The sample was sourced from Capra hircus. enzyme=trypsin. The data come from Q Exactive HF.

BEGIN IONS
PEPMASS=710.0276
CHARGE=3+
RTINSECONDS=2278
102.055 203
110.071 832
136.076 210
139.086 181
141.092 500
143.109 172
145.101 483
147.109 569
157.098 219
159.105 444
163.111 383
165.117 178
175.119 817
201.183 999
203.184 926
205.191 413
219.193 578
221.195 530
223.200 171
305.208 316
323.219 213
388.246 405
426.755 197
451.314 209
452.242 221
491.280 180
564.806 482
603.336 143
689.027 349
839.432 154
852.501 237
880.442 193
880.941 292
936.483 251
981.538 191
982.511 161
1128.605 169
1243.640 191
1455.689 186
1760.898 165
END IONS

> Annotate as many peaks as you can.
175.119 [y1] | 852.501 [y4] | 426.755 [y4++] | 981.538 [y5] | 491.280 [y5++] | 1128.605 [y6] | 564.806 [y6++] | 1243.640 [y7] | 452.242 [b1] | 603.336 [b4-CH4SO] | 102.055 [immonium E]

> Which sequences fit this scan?
(itraq8)-M(ox)AGSAFDFENMK(itraq8)R - 0.99